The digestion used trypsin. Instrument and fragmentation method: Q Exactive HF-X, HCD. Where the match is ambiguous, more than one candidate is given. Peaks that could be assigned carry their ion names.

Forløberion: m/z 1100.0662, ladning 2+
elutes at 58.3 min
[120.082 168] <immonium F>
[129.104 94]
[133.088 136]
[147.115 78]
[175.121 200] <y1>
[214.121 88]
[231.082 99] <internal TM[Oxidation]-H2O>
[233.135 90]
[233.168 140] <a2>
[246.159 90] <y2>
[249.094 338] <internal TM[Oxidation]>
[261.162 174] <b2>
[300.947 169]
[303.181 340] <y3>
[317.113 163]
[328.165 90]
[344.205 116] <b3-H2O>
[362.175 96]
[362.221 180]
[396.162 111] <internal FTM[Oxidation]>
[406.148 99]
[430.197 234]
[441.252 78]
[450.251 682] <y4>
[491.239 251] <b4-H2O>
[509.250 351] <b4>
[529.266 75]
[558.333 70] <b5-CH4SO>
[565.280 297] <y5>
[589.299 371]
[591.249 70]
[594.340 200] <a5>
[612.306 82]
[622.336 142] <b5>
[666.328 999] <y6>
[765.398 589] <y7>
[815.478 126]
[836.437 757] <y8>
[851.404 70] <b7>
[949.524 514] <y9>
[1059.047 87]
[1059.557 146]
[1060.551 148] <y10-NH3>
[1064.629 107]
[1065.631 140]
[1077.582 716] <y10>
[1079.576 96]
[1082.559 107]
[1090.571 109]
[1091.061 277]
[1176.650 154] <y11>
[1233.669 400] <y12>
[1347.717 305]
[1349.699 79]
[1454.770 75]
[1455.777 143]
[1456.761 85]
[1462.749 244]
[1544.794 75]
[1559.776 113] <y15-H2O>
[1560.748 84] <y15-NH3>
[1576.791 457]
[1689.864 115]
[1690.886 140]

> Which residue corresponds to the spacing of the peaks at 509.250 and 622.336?
Observed difference: 113.086. Matching residue: leucine or isoleucine (L/I). Residue mass: 113.084.

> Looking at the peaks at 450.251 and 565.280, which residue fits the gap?
They sit 115.029 apart, and that matches aspartate (D) (residue mass 115.027).

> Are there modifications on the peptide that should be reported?
Yes, list oxidation on M4.

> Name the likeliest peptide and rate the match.
1. LFTM[Oxidation]INDDGVQLAVTDFGAR (prob. 0.90)

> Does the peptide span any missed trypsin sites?
It has none.

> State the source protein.
Maltose epimerase (KIJ07_03305, A0ABS7V249, Leuconostoc gelidum), residues 14 to 33.